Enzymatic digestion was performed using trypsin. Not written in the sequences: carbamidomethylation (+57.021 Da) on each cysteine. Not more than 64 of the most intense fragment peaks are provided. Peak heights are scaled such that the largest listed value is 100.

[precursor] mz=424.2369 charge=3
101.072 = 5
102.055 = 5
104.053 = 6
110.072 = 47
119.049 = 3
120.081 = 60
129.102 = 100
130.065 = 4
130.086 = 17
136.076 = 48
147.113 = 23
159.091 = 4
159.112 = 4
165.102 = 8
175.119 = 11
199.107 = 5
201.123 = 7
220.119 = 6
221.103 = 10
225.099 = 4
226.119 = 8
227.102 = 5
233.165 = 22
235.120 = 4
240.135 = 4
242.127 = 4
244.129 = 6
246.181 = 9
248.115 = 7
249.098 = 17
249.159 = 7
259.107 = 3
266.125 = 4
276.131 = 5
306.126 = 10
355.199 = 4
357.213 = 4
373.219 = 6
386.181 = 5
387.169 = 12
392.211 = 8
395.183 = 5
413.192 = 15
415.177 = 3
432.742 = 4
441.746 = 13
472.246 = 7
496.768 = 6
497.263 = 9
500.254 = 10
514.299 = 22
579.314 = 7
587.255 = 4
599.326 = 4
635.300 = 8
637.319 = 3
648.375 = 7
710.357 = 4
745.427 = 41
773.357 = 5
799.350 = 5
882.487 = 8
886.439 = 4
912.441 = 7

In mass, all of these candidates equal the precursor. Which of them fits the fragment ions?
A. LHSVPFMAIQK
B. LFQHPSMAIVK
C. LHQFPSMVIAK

B

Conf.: 0.99
Ion assignments:
| m/z | ion |
|---|---|
| 147.11 | y1 |
| 246.18 | y2 |
| 648.38 | y6 |
| 745.43 | y7 |
| 373.22 | y7++ |
| 882.49 | y8 |
| 441.75 | y8++ |
| 579.31 | y10++ |
| 710.36 | b6 |
| 912.44 | b8 |
| 129.10 | y1-H2O |
| 130.09 | y1-NH3 |
| 432.74 | y8-H2O++ |
| 496.77 | y9-H2O++ |
| 497.26 | y9-NH3++ |
| 233.17 | a2 |
| 235.12 | internal HP |
| 266.13 | internal QH |
| 387.17 | internal PSMA |
| 413.19 | internal FQH |
| 500.25 | internal PSMAI |
| 599.33 | internal PSMAIV |
| 101.07 | immonium Q |
| 104.05 | immonium M |
| 110.07 | immonium H |
| 120.08 | immonium F |